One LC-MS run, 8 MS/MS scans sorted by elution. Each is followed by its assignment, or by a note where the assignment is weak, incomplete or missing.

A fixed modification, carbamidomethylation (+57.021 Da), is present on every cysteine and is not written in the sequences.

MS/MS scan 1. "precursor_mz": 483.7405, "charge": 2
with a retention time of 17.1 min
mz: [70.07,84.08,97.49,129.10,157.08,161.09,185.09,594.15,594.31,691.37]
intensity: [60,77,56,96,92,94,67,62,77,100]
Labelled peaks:
* 70.07 = immonium P
* 84.08 = immonium K-NH3
* 129.10 = y1-H2O
* 161.09 = a2
* 185.09 = SP internal
* 594.31 = y6
* 691.37 = y7
Potential peptides:
* TSSPSTASTK (confidence 60%)
* something unlisted (confidence 40%)

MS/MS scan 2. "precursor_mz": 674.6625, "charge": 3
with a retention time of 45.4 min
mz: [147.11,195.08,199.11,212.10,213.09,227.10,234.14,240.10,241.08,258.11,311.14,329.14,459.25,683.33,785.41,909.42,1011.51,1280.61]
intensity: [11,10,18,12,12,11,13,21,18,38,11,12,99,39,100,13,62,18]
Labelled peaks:
* 147.11 = y1
* 199.11 = PT internal
* 213.09 = PD internal
* 227.10 = PE internal
* 234.14 = y2
* 240.10 = b2-H2O
* 241.08 = b2-NH3
* 258.11 = b2
* 311.14 = b3-H2O
* 329.14 = b3
* 459.25 = y5
* 785.41 = y8
* 1011.51 = y10
* 1280.61 = y13
Potential peptides:
* QEAPSTKGPDPEPTQPGASK (confidence 90%)
Formula: C85H136N24O33 | Theoretical neutral mass: 2020.9702 Da | Backbone bonds with an ion: 8 of 19 | Protein: Neural cell adhesion molecule 1 (NCAM1, A0A1D5R867)

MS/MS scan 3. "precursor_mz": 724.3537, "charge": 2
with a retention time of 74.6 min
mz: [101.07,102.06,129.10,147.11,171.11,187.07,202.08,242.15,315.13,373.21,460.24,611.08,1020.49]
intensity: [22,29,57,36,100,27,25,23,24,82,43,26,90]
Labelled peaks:
* 102.06 = immonium E
* 129.10 = y1-H2O
* 147.11 = y1
* 171.11 = b2
* 187.07 = GE internal
* 242.15 = b3
* 315.13 = GAGE internal
* 373.21 = y3
* 460.24 = y4
* 1020.49 = y10
Potential peptides:
* LGAGEGGEAFVSPEK (confidence 90%)
Formula: C63H98N16O23 | Theoretical neutral mass: 1446.6991 Da | Backbone bonds with an ion: 6 of 14

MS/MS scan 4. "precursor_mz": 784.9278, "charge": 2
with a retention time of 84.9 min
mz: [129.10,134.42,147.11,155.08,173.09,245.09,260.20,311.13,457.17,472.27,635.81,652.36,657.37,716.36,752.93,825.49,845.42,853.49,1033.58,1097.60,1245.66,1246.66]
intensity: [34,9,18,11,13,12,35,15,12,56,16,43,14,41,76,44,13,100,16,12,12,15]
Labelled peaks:
* 129.10 = y1-H2O
* 147.11 = y1
* 155.08 = TA-H2O internal
* 173.09 = TA internal
* 245.09 = PM[Oxidation] internal
* 260.20 = y2
* 457.17 = PM[Oxidation]PD internal
* 472.27 = y4
* 652.36 = y6-CH4SO
* 657.37 = b6
* 716.36 = y6
* 752.93 = p-CH4SO^2
* 825.49 = a8
* 853.49 = b8
* 1033.58 = b10-CH4SO
Potential peptides:
* SRLQTAPVPM[Oxidation]PDLK (confidence 90%)
Formula: C68H117N19O21S | Theoretical neutral mass: 1567.8392 Da | Backbone bonds with an ion: 5 of 13

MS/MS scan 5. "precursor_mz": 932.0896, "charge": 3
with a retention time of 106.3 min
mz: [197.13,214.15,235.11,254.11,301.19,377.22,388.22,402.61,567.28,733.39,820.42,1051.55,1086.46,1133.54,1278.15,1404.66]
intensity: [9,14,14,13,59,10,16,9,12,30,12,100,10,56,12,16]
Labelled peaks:
* 235.11 = b2
* 301.19 = y3
* 388.22 = y4
* 567.28 = y11^2
* 733.39 = y7
* 820.42 = y8
* 1133.54 = y11
* 1404.66 = y14
Potential peptides:
* AYSYVASSSPPLS[Phospho]PSSPSESPTFSPGK (confidence 30%)
* AYSYVASSS[Phospho]PPLSPSSPSESPTFSPGK (confidence 30%)
* AYS[Phospho]YVASSSPPLSPSSPSESPTFSPGK (confidence 10%)
* AYSYVASS[Phospho]SPPLSPSSPSESPTFSPGK (confidence 5%)
* something unlisted (confidence 25%)
Too few site-determining ions to place the modification firmly.

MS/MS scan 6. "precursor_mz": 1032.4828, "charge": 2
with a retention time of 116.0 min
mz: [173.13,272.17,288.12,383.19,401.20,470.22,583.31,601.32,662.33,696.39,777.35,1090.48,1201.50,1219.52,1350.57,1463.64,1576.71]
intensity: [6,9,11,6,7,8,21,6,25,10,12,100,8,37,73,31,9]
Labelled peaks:
* 173.13 = a2
* 272.17 = y2
* 288.12 = SEA internal
* 401.20 = SEAL internal
* 470.22 = b5-H2O
* 583.31 = b6-H2O
* 601.32 = b6
* 662.33 = y6
* 696.39 = b7-H2O
* 777.35 = y7
* 1090.48 = y10
* 1201.50 = y11-H2O
* 1219.52 = y11
* 1350.57 = y12
* 1463.64 = y13
* 1576.71 = y14
Potential peptides:
* TVSEALLMEPTDDGTTMPR (confidence 90%)
Formula: C85H142N22O33S2 | Theoretical neutral mass: 2062.9551 Da | Backbone bonds with an ion: 8 of 18

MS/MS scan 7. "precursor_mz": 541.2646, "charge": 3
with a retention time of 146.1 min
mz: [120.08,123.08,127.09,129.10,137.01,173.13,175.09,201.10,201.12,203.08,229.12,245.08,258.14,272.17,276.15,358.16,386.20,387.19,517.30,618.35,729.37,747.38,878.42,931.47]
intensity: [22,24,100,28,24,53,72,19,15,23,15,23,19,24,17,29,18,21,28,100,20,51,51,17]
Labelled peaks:
* 129.10 = y1-H2O
* 175.09 = a2
* 201.12 = LD-CO internal
* 203.08 = b2
* 229.12 = LD internal
* 245.08 = DE internal
* 258.14 = y2-H2O
* 276.15 = y2
* 358.16 = LDE internal
* 386.20 = y3-H2O
* 387.19 = y3-NH3
* 517.30 = y4
* 618.35 = y5
* 729.37 = y6-H2O
* 747.38 = y6
* 878.42 = y7
* 931.47 = y8-H2O
Potential peptides:
* AMLDELAMETLQEK (confidence 90%)
Formula: C68H116N16O25S2 | Theoretical neutral mass: 1620.7739 Da | Backbone bonds with an ion: 6 of 13

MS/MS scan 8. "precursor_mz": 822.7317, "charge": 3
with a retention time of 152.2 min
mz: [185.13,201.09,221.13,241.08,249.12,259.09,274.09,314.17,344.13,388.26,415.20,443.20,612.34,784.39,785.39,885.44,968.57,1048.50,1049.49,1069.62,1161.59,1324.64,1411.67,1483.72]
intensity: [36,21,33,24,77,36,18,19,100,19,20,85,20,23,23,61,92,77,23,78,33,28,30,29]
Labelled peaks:
* 185.13 = b2
* 314.17 = b3
* 344.13 = PMD internal
* 388.26 = y3
* 443.20 = b4
* 612.34 = y5
* 784.39 = y7
* 785.39 = y7+i
* 885.44 = y8
* 1048.50 = y9
* 1161.59 = y10
* 1324.64 = y11
* 1411.67 = y12
Potential peptides:
* LAEEVPMDVASYLYTGDSHQLK (confidence 90%)
Formula: C109H168N26O37S | Theoretical neutral mass: 2465.1784 Da | Backbone bonds with an ion: 11 of 21

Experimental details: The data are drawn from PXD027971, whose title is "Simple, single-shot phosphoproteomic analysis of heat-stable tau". Species listed for the study: Macaca mulatta and Rattus norvegicus. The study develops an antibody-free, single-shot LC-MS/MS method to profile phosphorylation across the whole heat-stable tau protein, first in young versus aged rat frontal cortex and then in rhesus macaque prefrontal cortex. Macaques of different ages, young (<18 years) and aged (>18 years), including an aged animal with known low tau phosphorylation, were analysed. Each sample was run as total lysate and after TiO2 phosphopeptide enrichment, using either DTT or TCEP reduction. Recorded for this sample: material: dorsolateral prefrontal cortex; time: 7 years of age; age group: young; extract: heat-stable fraction, total lysate (unenriched). Cleaved with trypsin. Instrument used: Q Exactive.